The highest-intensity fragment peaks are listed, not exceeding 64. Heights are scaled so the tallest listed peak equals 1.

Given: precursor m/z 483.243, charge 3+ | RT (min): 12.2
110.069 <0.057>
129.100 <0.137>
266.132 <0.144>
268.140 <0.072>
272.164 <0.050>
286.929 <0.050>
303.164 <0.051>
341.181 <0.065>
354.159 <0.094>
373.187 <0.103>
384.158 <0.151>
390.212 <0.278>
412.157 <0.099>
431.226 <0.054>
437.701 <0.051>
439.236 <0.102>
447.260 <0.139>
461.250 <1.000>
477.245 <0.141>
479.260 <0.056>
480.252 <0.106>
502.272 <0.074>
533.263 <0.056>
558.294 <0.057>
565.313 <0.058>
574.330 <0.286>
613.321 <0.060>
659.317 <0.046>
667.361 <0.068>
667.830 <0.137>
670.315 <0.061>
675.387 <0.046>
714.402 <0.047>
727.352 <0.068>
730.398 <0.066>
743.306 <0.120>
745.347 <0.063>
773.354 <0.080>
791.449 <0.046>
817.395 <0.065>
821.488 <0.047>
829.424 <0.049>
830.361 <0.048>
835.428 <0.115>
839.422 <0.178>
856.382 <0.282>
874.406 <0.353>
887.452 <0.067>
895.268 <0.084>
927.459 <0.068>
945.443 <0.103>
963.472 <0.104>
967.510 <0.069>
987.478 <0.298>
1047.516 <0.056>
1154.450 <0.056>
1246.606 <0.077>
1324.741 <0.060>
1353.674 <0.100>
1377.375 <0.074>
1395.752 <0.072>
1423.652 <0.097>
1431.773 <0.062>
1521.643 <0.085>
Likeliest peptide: LSFHQGCTIASQR
Assignment confidence: 99%
Chemical formula: C61H98N20O19S
Monoisotopic mass: 1446.7038 Da
Explained intensity: 55%
Bond coverage: 8 of 12
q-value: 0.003
Protein: CD70 antigen (CD70, P32970)
Protein's organism: Homo sapiens
Neutral mass: 1446.707 Da
Order taken from the database: S2-H4, S11-R13
Assigned peaks: y(3) = 390.212, y(4) = 461.250, y(5) = 574.330, y(6) = 675.387, y(8) = 835.428, y(9) = 963.472, y(12)^2 = 667.830, b(5) = 613.321, b(6) = 670.315, b(7) = 773.354, b(8) = 874.406, b(8)^2 = 437.701, b(9) = 987.478, y(3)-NH3 = 373.187, y(8)-H2O = 817.395, y(9)-H2O = 945.443, y(12)-NH3^2 = 659.317, b(8)-H2O = 856.382, a(7) = 745.347, precursor-H2O^3 = 477.245, internal-HQ = 266.132, internal-IAS = 272.164, H immonium = 110.069

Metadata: Origin (species): Homo sapiens. Conditions of this sample: run type: fraction series; strain: IHW09013; material: HLA-homozygous B lymphoblastoid cells; medium: RPMI with 15% fetal bovine serum and sodium pyruvate; extract: HLA-DQ-bound peptides (SPVL3 antibody affinity eluate); fraction: RP-HPLC fraction 18. Sample preparation did not include digestion with a protease. MS instrument: TripleTOF 5600.